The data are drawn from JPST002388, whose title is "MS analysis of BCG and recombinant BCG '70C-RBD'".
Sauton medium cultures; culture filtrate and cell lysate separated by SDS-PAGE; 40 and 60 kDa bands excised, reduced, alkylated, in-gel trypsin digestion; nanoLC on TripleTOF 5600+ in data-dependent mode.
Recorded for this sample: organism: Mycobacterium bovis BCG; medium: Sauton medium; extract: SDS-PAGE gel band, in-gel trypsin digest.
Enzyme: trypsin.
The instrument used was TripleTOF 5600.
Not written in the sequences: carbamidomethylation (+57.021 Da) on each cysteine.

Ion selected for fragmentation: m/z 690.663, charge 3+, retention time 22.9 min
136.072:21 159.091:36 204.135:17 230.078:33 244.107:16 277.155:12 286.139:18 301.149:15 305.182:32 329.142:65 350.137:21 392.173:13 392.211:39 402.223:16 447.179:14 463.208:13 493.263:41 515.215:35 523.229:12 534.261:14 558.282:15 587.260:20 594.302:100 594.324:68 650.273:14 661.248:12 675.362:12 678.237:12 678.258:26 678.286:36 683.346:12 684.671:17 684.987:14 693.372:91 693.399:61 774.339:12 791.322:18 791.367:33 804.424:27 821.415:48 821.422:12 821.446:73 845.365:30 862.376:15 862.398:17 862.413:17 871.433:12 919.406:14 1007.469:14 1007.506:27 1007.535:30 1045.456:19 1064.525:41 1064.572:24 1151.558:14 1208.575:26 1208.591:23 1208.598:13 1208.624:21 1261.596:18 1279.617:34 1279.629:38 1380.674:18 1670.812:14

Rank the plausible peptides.
NDVADYLAGSGWQVTTSTGK
Match probability: 0.99

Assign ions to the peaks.
- 159.091: imm. W
- 204.135: y2
- 230.078: b2
- 244.107: internal GW
- 277.155: internal YL
- 286.139: internal DVA
- 301.149: a3
- 305.182: y3
- 329.142: b3
- 350.137: internal ADY
- 392.211: y4
- 402.223: y8-H2O 2+
- 493.263: y5
- 515.215: b5
- 594.302: y6
- 650.273: a6
- 661.248: b6-NH3
- 675.362: y7-H2O
- 678.286: b6
- 684.671: prec-H2O 3+
- 684.987: prec-NH3 3+
- 693.372: y7
- 774.339: b7-NH3
- 791.367: b7
- 804.424: y8-NH3
- 821.446: y8
- 845.365: b8-NH3
- 862.398: b8
- 862.413: y17-H2O 2+
- 871.433: y17 2+
- 919.406: b9
- 1007.506: y9
- 1045.456: b11-H2O
- 1064.525: y10
- 1151.558: y11
- 1208.591: y12
- 1261.596: y13-H2O
- 1279.629: y13
- 1670.812: y16